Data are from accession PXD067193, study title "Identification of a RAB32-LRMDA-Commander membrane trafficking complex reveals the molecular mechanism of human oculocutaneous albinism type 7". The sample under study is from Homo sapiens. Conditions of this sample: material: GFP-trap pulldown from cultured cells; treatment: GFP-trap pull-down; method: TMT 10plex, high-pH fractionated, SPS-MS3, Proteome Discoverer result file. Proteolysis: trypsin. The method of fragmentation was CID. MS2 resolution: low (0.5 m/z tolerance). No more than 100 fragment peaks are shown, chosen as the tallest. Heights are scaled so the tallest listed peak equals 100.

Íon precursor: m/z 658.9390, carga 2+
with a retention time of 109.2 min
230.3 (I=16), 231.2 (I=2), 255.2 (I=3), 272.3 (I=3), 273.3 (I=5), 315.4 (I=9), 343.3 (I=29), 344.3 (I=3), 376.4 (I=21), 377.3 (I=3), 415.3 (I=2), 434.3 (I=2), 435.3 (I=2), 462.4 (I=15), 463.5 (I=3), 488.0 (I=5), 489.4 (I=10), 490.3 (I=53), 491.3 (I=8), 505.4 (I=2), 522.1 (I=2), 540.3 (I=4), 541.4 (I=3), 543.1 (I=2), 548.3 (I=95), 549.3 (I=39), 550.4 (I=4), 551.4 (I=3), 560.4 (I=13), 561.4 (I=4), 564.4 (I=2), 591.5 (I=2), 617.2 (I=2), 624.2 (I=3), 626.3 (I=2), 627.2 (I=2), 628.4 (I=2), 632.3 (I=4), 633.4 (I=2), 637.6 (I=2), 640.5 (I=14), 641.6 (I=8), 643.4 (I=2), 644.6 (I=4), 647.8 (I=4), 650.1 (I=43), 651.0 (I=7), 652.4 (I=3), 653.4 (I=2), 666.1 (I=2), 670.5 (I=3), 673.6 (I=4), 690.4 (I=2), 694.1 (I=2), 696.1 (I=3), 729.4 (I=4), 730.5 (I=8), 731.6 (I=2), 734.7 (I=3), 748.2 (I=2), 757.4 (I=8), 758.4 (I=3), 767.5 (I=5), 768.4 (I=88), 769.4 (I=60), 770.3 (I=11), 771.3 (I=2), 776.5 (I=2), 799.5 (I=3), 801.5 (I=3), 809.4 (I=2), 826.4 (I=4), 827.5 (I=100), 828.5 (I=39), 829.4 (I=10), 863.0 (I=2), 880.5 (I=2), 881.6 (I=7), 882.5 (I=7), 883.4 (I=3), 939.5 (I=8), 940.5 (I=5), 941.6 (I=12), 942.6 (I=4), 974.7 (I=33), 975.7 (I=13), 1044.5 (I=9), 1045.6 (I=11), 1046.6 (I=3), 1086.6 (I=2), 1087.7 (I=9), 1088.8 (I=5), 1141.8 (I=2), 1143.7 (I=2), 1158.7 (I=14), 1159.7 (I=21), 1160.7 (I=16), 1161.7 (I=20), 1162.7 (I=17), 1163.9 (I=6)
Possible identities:
1. [TMT6plex]-LFPGLAIK[TMT6plex]	confident
Formula: C59[13C]8H111N11[15N]2O13; Calculated monoisotopic mass: 1315.8633 Da; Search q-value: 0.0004; Source protein: Kinesin-like protein KIF2C (KIF2C, Q99661); Residues: 11-18; Organism: Homo sapiens; Neutral mass: 1315.863 Da; Order not shown by the fragments: none
Interpreted peaks:
  376.4 y1
  489.4 y2
  560.4 y3
  673.6 y4
  730.5 y5
  827.5 y6
  974.7 y7
  343.3 b1
  490.3 b2
  941.6 b7
  315.4 a1
  462.4 a2
  650.1 precursor-H2O++
  377.3 y1 13C
  491.3 b2 13C
  561.4 y3 13C
  731.6 y5 13C
  942.6 b7 13C
  975.7 y7 13C